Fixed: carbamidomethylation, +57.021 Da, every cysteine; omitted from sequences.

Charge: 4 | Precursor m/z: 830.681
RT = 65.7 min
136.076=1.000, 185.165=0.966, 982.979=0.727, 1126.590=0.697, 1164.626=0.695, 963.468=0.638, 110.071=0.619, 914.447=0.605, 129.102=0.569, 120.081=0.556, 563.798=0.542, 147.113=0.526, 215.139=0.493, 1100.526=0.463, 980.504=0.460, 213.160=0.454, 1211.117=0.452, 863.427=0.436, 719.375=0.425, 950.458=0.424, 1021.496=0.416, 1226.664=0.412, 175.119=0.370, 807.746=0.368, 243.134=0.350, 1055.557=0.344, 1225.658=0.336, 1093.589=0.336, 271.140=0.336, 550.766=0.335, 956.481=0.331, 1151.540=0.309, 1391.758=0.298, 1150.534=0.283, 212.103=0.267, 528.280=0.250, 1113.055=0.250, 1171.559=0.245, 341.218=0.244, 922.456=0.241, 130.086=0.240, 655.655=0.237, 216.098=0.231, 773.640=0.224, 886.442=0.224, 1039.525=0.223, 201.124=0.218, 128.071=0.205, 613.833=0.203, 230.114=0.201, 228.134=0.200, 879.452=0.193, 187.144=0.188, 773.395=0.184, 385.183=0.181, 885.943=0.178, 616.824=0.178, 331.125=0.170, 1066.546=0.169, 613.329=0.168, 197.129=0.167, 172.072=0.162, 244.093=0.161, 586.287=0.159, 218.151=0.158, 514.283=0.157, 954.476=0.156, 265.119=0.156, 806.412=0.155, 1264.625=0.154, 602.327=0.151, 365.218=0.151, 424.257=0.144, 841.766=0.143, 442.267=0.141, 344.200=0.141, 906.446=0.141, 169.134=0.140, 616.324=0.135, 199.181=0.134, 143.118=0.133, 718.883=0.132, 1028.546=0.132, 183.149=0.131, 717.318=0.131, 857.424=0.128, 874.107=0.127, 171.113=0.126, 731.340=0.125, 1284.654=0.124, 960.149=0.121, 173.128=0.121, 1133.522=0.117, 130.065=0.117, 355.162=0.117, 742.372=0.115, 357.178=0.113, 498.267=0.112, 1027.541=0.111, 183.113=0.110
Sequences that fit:
  LVQTLENTPVFIHGGPFANIAHGCNSVVATR (99%)
Mods: only the fixed ones
Formula: C147H231N43O43S
Intensity explained: 36%
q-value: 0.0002
Peptide ends: one end was not made by the enzyme
Ions assigned:
imm(H) 110.07
imm(F) 120.08
y1 175.12
a2 185.17
GGP internal 212.10
b2 213.16
b3 341.22
PVF internal 344.20
LEN internal 357.18
b4-H2O 424.26
b4 442.27
y10(2+) 550.77
y11(2+) 586.29
y19(3+) 655.66
y21(3+) 742.37
y23(3+) 807.75
y16(2+) 857.42
y17(2+) 885.94
y17(2+) isotope 886.44
y8 906.45
y18(2+) 914.45
y26(3+) 922.46
y27(3+) 960.15
y9 963.47
y19(2+) 982.98
y20(2+) 1039.53
y10 1100.53
y21(2+) 1113.06
y11 1171.56
y23(2+) 1211.12
y12 1284.65

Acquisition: Digestion protease: trypsin. The instrument in this experiment was Orbitrap Exploris 480; ions were fragmented by HCD.